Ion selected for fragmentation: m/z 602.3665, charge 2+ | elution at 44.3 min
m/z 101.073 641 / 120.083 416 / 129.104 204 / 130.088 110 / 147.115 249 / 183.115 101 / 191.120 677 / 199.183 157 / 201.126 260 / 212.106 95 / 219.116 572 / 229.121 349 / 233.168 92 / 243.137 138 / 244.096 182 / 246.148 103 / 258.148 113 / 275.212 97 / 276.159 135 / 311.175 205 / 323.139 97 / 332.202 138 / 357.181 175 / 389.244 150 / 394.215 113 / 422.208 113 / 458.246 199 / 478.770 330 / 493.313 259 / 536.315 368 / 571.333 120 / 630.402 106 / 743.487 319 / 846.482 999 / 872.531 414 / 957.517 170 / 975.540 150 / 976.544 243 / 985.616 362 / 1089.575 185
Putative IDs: {"AFLELQNIKK": "secure, 99%"}
Modified residues: none | Chemical formula: C56H94N14O15 | Precursor error: +13.4 ppm | Matched intensity: 46% | Cleavages seen: 6 of 9 | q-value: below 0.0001
Matched peaks: 147.12 is y1, 275.21 is y2, 630.40 is y5, 743.49 is y6, 872.53 is y7, 985.62 is y8, 493.31 is y8 2+, 219.12 is b2, 332.20 is b3, 129.10 is y1-H2O, 130.09 is y1-NH3, 191.12 is a2, 101.07 is imm. Q, 120.08 is imm. F
Probably co-isolated: IDQPNVFIEK (2+, m/z 601.84): 229.12 is b2, 276.16 is y2, 357.18 is b3, 389.24 is y3, 536.32 is y4, 846.48 is y7, 1089.58 is y9

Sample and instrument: Sample details: material: bacterial cells; medium: meat simulation medium; time: exponential growth phase. For digestion, trypsin was used. Instrument and fragmentation method: Q Exactive HF-X, HCD.